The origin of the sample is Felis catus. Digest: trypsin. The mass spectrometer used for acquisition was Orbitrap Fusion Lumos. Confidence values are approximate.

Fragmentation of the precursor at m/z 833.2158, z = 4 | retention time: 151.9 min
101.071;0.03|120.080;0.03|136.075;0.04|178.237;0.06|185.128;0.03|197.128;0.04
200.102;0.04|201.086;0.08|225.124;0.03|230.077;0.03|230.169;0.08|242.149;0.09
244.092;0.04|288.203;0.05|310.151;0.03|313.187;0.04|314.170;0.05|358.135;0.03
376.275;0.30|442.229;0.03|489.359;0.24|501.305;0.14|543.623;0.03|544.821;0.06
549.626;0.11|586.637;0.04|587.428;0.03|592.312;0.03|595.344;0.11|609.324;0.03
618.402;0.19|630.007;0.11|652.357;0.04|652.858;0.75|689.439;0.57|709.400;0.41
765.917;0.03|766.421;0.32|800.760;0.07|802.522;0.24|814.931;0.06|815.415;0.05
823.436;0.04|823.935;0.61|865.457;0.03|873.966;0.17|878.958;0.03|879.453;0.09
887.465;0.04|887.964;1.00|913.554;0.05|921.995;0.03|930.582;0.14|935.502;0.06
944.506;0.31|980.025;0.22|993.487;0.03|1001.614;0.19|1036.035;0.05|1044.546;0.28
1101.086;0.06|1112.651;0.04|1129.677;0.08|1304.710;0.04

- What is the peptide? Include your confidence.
  (tmt)-K(tmt)LEGDSTDLNDQIAELQAQIAELK(tmt)
Posterior probability: 0.99
Other candidates: n/a

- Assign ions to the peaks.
  101.07: Imm-Q, 185.13: int IA, 200.10: int QA, 201.09: int AE, 230.08: int ND, 230.17: whole tag, 242.15: int QI, 244.09: int DQ, 313.19: int QIA, 314.17: int IAE, 358.14: int NDQ, 376.28: y1, 442.23: int QIAE, 489.36: y2, 501.31: b5++, 544.82: b6++, 587.43: b1, 595.34: b7++, 618.40: y3, 652.86: b8++, 689.44: y4, 709.40: b9++, 766.42: b10++, 802.52: y5, 814.93: b11-H2O++, 815.42: b11-NH3++, 823.94: b11++, 878.96: b12-H2O++, 879.45: b12-NH3++, 887.96: b12++, 913.55: y6-NH3, 930.58: y6, 935.50: b13-H2O++, 944.51: b13++, 980.03: b14++, 1036.04: b15-NH3++, 1044.55: b15++, 1101.09: b16++, 1112.65: y8-NH3, 1129.68: y8, 1304.71: b8

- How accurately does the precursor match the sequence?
  Using the theoretical m/z of 833.2156, one obtains an error of +0.2 ppm.

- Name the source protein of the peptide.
  Myosin-9 (MYH9, A0ABI7YXZ1), residues 1073 to 1096.

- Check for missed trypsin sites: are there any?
  After K1; 1 in total.